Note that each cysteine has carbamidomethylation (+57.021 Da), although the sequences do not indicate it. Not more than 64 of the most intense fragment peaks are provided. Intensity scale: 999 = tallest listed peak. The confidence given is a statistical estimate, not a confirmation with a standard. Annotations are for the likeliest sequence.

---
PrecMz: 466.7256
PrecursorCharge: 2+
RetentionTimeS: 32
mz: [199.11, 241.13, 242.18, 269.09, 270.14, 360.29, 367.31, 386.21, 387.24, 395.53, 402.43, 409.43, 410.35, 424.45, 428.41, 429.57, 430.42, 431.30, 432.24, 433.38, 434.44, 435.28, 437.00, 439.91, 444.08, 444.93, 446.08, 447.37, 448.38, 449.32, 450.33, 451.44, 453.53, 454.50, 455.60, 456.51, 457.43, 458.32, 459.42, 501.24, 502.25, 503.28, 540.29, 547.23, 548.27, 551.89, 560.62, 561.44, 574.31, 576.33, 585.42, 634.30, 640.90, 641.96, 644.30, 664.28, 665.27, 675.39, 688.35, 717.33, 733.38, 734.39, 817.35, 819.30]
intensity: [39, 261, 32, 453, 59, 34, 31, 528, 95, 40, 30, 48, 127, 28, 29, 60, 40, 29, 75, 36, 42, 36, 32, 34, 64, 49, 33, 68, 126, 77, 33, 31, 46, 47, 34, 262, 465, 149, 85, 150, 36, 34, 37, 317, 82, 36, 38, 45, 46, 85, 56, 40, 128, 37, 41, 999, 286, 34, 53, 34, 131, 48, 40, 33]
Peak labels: nothing assigned
Candidates: unassigned
Precursor neutral mass: 931.437 Da

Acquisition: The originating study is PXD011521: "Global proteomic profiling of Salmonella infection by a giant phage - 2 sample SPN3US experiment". Cells pelleted and boiled in SDS buffer; SDS-PAGE with six gel slices per lane; TCEP reduction, iodoacetamide alkylation, trypsin digestion; label-free HPLC-ESI-MS/MS on an LTQ Orbitrap Velos Pro. Digestion enzyme: trypsin. The instrument in this experiment was LTQ Orbitrap Velos. MS2 resolution: low (0.5 m/z tolerance).